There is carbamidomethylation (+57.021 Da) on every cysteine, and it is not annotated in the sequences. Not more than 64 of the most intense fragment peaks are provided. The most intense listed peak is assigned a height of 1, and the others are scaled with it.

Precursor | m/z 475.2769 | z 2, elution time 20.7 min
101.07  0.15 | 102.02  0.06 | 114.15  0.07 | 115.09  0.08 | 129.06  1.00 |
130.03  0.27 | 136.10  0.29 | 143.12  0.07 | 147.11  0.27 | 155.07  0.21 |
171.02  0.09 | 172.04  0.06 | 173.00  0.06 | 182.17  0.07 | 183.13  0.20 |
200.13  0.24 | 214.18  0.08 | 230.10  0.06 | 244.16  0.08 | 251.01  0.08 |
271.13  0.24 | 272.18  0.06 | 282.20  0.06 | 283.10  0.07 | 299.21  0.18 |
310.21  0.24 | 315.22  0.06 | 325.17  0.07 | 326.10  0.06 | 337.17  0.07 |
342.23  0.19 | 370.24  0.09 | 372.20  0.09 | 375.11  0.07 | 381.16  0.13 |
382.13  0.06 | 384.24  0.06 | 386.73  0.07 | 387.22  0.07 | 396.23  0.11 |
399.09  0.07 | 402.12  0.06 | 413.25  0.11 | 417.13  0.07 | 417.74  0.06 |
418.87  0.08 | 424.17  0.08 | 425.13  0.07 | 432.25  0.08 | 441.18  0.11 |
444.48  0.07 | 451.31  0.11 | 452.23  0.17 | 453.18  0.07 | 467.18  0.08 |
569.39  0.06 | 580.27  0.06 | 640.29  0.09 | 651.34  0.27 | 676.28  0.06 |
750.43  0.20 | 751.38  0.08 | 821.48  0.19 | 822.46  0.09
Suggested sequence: KAVAQAAYK
Match confidence: 99%
Modifications: none
Monoisotopic mass: 948.5393 Da
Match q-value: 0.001
Neutral mass: 948.539 Da
Ion assignments:
147.11	y1
310.21	y2
381.16	y3
452.23	y4
580.27	y5
651.34	y6
750.43	y7
821.48	y8
200.13	b2
299.21	b3
370.24	b4
569.39	b6
640.29	b7
129.06	y1-H2O
182.17	b2-H2O
183.13	b2-NH3
282.20	b3-NH3
101.07	a1
271.13	a3
342.23	a4
136.10	immonium Y
453.18	y4 M+1
751.38	y7 M+1
822.46	y8 M+1

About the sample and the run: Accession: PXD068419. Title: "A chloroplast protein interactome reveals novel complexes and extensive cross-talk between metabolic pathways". The sample originates from Chlamydomonas reinhardtii. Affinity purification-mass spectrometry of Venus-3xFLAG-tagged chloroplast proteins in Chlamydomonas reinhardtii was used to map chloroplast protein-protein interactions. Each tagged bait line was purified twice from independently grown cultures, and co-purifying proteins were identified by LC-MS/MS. Cryo-ground cells, digitonin solubilization, anti-FLAG magnetic bead pull-down with 3xFLAG peptide elution, short SDS-PAGE, in-gel trypsin digestion; nanoLC C18 30-min gradient, Orbitrap Fusion Lumos DDA positive mode, HCD ion-trap MS2. Experimental condition: material: cells; genotype: expressing Venus-3xFLAG-tagged chloroplast protein; treatment: anti-FLAG affinity purification; medium: TP medium, air bubbling, 150 umol photons m-2 s-1 light; extract: FLAG pull-down eluate, in-gel tryptic digest. The sample was digested using trypsin. The data come from Orbitrap Fusion Lumos. Fragment masses are of low resolution, good to about 0.5 m/z.